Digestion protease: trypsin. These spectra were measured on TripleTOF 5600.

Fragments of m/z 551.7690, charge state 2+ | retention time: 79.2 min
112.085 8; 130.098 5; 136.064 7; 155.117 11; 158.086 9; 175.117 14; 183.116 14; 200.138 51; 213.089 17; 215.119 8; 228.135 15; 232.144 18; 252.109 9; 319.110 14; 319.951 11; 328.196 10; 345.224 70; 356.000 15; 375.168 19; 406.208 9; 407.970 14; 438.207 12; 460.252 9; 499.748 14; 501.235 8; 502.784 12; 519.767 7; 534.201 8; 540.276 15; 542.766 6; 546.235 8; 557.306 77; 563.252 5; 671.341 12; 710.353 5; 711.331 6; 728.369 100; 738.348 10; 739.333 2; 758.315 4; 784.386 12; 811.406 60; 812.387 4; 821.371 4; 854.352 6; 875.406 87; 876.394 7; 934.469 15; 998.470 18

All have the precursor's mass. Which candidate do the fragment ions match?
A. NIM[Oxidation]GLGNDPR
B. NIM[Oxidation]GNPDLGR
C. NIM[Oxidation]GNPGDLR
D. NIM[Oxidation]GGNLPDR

Option B. Matched b and y ions per candidate: 8 for A, 13 for B, 10 for C and 7 for D.

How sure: 0.99
Ions assigned:
- 728.369: y7
- 875.406: y8
- 557.306: y5
- 345.224: y3
- 811.406: y8-CH4SO
- 200.138: a2
- 375.168: b3
- 232.144: y2
- 213.089: int(PD)
- 228.135: b2
- 540.276: y5-NH3
- 319.110: int(M[Oxidation]GN)
- 175.117: y1
- 671.341: y6
- 438.207: y8++
- 328.196: y3-NH3
- 406.208: y8-CH4SO++
- 460.252: y4
- 546.235: b5
- 519.767: prec-CH4SO++
- 542.766: prec-H2O++
- 710.353: y7-H2O
- 758.315: b7